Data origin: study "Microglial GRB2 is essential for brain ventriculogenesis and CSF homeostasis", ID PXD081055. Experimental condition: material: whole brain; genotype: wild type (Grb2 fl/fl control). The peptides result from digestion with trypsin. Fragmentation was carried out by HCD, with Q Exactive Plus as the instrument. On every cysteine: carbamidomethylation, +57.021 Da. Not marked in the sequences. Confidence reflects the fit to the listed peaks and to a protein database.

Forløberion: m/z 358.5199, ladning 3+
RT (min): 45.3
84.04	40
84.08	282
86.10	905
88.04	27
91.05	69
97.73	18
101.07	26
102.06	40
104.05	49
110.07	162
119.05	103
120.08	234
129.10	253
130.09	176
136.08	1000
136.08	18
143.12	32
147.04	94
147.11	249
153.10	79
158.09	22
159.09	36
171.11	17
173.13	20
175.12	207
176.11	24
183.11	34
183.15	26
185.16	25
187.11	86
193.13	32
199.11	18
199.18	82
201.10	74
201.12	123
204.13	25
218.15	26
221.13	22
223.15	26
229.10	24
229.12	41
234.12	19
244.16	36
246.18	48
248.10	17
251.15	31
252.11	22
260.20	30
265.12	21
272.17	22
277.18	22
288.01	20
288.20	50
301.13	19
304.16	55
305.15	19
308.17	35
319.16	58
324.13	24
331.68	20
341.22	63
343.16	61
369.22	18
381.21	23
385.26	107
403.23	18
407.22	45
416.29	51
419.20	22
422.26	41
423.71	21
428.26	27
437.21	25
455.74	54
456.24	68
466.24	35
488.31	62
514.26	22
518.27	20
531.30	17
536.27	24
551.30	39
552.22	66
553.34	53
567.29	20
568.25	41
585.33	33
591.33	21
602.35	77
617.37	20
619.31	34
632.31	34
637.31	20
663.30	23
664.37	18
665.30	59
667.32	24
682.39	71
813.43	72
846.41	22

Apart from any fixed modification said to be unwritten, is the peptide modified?
Nope.

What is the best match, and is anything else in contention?
1. YPMEHGIVK | very strong

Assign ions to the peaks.
m/z 84.04: imm E-18
m/z 84.08: imm K-17
m/z 86.10: imm L/I
m/z 102.06: imm E
m/z 104.05: imm M
m/z 110.07: imm H
m/z 129.10: y1-18
m/z 130.09: y1-17
m/z 136.08: imm Y
m/z 143.12: internal GI-28
m/z 147.11: y1
m/z 171.11: internal GI
m/z 201.10: internal PM-28
m/z 229.10: internal PM
m/z 246.18: y2
m/z 277.18: y5^2
m/z 304.16: y8^3
m/z 308.17: internal HGI
m/z 324.13: internal EHG
m/z 407.22: y7^2
m/z 416.29: y4
m/z 437.21: internal EHGI
m/z 455.74: y8^2
m/z 552.22: internal PMEHG
m/z 553.34: y5
m/z 665.30: internal PMEHGI
m/z 682.39: y6
m/z 813.43: y7